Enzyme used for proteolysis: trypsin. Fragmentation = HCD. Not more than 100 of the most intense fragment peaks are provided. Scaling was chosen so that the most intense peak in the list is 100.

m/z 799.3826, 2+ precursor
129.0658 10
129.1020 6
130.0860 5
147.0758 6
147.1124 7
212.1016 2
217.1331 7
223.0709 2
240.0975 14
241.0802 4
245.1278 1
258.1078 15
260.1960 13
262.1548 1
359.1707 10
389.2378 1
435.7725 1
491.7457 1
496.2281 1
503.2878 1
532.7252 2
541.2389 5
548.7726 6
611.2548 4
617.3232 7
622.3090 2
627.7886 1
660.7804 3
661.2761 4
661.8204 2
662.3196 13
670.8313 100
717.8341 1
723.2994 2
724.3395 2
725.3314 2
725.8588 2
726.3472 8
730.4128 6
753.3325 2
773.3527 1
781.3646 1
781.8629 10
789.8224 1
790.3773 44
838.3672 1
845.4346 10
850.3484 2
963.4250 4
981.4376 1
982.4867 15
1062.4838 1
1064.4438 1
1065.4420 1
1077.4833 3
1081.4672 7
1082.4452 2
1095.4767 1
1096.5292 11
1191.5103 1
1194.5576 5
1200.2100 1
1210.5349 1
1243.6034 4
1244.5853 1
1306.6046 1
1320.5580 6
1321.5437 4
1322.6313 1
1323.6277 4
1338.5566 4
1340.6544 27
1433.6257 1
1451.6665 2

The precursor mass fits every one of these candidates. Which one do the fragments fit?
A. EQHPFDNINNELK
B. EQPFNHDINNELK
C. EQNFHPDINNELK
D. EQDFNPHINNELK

The answer is B.

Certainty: 99%
Fragment assignments:
- y11++, 670.83
- parent-H2O++, 790.38
- y11, 1340.65
- y8, 982.49
- b2, 258.11
- b2-H2O, 240.10
- y2, 260.20
- y11-NH3++, 662.32
- y9, 1096.53
- y7, 845.43
- int PFN, 359.17
- y12-NH3++, 726.35
- y1, 147.11
- y5, 617.32
- int PF-CO, 217.13
- y6, 730.41
- b11-H2O, 1320.56
- y1-H2O, 129.10
- y9++, 548.77
- y1-NH3, 130.09
- b2-NH3, 241.08
- int PFNHD, 611.25
- b11-NH3, 1321.54
- b11-NH3++, 661.28
- y11-NH3, 1323.63
- y10, 1243.60
- b8-H2O, 963.43
- b11, 1338.56
- b11-H2O++, 660.78
- b9-H2O, 1077.48
- int PFNHDI, 724.34
- y12-H2O++, 725.86
- y10++, 622.31
- a6, 725.33
- b7-H2O, 850.35
- y11-H2O++, 661.82
- b12, 1451.67
- b6, 753.33
- b12-H2O, 1433.63
- int PF, 245.13
- y11-H2O, 1322.63
- b10-H2O, 1191.51
- y4, 503.29
- b8, 981.44
- b9, 1095.48
- y3, 389.24
- int PFNH, 496.23
- y8++, 491.75